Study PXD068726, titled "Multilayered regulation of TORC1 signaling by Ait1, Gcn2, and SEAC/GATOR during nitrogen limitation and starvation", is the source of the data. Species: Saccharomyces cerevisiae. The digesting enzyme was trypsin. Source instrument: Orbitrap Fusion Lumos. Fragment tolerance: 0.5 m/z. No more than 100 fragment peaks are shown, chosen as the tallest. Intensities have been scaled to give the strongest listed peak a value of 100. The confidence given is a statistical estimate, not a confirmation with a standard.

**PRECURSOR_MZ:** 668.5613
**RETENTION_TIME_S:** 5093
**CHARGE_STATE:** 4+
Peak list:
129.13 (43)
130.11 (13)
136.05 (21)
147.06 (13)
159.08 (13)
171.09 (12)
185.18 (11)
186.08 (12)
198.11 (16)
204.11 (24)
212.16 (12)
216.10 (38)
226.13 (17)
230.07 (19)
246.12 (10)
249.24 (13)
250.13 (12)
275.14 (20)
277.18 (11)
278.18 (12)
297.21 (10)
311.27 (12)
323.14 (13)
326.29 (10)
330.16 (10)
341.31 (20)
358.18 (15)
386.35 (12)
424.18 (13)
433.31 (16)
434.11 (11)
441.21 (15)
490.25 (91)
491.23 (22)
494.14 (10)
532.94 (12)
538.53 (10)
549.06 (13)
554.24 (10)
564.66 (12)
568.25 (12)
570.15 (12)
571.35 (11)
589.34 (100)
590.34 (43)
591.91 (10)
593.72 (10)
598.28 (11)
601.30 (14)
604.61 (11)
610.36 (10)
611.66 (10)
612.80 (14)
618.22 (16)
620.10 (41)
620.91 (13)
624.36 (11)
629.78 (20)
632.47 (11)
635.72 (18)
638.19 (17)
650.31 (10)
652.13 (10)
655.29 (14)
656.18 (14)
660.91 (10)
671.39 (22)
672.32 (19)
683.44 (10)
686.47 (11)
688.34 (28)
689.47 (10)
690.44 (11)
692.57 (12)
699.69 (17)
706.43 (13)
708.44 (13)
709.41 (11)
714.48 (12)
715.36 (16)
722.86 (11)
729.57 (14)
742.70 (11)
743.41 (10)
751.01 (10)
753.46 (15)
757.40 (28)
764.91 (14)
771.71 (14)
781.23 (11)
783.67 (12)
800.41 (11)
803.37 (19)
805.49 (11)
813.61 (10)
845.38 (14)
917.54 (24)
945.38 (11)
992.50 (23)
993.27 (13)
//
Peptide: SKS(ph)NANASWKDDELQNDVVGSAAGK
Estimated probability: 75%
Close rivals: S(ph)KSNANASWKDDELQNDVVGSAAGK (20%)
Localization is not certain.
Protein's organism: Saccharomyces cerevisiae
Precursor neutral mass: 2670.216 Da
Ions assigned (best match):
  129.13 y1-H2O
  147.06 y1
  159.08 W immonium
  186.08 y2-H2O
  198.11 b2-H2O
  204.11 y2
  216.10 b2
  249.24 b4++
  275.14 y3
  433.31 y5
  490.25 y6
  491.23 y6 isotope
  568.25 b5
  589.34 y7
  590.34 y7 isotope
  655.29 b7-H3PO4
  671.39 y8-NH3
  688.34 y8
  689.47 y8 isotope
  708.44 b13-H3PO4++
  757.40 b13++
  764.91 b14-H3PO4++
  803.37 y9
  917.54 y10
  992.50 b17++